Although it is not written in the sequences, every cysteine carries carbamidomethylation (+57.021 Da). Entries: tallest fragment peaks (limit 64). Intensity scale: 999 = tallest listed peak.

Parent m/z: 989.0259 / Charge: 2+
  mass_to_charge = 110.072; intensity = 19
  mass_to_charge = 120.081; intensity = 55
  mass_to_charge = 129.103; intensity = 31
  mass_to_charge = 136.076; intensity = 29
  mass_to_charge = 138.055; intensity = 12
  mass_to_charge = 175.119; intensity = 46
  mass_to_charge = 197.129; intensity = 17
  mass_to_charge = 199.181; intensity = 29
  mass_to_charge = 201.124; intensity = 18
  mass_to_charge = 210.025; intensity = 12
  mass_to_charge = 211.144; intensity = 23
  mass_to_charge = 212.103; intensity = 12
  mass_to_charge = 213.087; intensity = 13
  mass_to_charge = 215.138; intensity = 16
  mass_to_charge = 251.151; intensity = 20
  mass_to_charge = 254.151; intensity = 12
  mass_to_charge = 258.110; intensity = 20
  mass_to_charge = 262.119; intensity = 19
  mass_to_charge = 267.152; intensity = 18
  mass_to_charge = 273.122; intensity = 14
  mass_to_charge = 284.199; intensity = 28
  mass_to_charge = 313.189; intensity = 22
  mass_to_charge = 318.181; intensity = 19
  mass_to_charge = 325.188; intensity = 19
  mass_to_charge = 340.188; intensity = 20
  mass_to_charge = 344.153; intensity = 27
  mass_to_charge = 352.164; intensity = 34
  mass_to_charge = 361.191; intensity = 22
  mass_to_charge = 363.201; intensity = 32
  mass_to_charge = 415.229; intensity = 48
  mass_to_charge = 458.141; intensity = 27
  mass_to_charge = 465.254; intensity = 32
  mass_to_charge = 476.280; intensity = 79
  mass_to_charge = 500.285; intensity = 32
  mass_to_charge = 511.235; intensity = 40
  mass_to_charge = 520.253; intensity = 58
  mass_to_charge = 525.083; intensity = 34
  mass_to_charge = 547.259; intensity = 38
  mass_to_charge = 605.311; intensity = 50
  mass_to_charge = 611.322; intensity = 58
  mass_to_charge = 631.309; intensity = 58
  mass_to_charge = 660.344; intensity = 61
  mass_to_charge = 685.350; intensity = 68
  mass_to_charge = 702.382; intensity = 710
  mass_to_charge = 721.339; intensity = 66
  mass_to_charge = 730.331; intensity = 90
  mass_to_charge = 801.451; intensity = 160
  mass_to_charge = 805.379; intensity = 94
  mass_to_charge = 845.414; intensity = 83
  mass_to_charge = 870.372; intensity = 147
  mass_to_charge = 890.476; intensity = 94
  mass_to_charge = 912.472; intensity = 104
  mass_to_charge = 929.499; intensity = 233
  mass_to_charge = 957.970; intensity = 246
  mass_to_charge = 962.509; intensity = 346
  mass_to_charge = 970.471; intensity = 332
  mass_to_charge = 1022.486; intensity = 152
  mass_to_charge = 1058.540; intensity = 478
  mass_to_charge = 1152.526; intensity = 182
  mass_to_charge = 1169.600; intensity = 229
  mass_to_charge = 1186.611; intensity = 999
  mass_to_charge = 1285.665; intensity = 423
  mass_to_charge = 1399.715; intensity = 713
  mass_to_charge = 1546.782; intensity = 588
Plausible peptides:
1. LIGFFNVQEQVPELTSR - 99%
Formula: C90H141N23O27
Theoretical neutral mass: 1976.0367 Da
Precursor mass error: +0.3 ppm
Bonds covered: 12 of 16
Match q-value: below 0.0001
Protein match: Uncharacterized protein (BN1205_045670, B9QFJ7)
Position in protein: 1009-1025
Protein's organism: Toxoplasma gondii
Neutral mass: 1976.037 Da
Order not fixed by the main ion series: L1-G3, P12-E13, T15-S16
Peak annotations: y1 +R = 175.12, y3 +TS = 363.20, y4 +L = 476.28, y6 +PE = 702.38, y7 +V = 801.45, y8 +Q = 929.50, y8++ = 465.25, y9 +E = 1058.54, y10 +Q = 1186.61, y11 +V = 1285.67, y12 +N = 1399.72, y13 +F = 1546.78, b3 +LIG = 284.20, y6-NH3 = 685.35, y8-NH3 = 912.47, y10-NH3 = 1169.60, a2 = 199.18, VP internal = 197.13, LT internal = 215.14, QE internal = 258.11, FN internal = 262.12, IGF internal = 318.18, QVP internal = 325.19, PEL internal = 340.19, GFF internal = 352.16, F immonium = 120.08

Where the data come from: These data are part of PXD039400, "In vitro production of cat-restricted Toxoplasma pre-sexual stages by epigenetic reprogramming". Organisms in this study: Homo sapiens and Toxoplasma gondii RH. The sample: strain: RH AP2XII-1 mAID / AP2XI-2 mAID; material: infected human foreskin fibroblast cells; genotype: AP2XII-1 and AP2XI-2 conditional double knockdown (auxin-inducible degron); treatment: indole-3-acetic acid (AP2 depletion); time: 48 h; medium: DMEM with 10% fetal bovine serum. The digestion used trypsin. The data come from Q Exactive HF.